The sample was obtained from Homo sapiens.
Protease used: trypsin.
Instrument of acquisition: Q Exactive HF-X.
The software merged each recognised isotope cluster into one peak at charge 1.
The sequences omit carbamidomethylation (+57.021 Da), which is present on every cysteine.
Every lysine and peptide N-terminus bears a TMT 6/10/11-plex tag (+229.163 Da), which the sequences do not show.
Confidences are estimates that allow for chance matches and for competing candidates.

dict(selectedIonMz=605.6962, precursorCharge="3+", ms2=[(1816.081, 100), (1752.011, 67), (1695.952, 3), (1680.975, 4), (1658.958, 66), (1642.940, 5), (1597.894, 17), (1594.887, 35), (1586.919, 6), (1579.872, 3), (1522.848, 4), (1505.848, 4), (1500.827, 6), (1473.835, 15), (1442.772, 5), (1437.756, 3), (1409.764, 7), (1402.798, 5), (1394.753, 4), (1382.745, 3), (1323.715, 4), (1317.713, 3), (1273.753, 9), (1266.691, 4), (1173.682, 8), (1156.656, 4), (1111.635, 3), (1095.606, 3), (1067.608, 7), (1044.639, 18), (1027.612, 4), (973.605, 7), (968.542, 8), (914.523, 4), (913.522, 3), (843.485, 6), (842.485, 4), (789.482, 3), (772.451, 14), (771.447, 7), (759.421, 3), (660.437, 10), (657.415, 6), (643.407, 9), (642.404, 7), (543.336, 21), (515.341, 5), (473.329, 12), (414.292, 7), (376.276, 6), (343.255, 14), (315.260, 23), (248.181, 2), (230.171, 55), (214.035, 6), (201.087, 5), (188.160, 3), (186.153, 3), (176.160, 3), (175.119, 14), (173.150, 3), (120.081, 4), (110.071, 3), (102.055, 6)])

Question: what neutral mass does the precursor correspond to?
Subtract 1.00728 from the m/z and multiply the result by 3: 1814.067 Da.

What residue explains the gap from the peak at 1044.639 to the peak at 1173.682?
They sit 129.043 apart, and that matches glutamate (E) (residue mass 129.043).

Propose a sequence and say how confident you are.
LAEVEAALEKQR
Confidence in the match: confident, 98%

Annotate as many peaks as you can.
imm. E = 102.06, y1 = 175.12, cleaved tag = 230.17, a1 = 315.26, b1 = 343.26, b2 = 414.29, a3 = 515.34, b3 = 543.34, b4 = 642.40, y3-NH3 = 643.41, y3 = 660.44, b5 = 771.45, y4-NH3 = 772.45, y4 = 789.48, b6 = 842.49, b7 = 913.52, y6 = 973.61, y7-NH3 = 1027.61, y7 = 1044.64, y8-NH3 = 1156.66, y8 = 1173.68

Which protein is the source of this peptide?
Plectin (PLEC, Q15149), residues 1499 to 1510.

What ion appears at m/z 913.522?
The peak at m/z 913.522 is the ion b7, which here means the first 7 residues (LAEVEAA), charge 1+.

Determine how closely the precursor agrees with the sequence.
The m/z should be 605.6962 in theory, so the error is 0.0 ppm.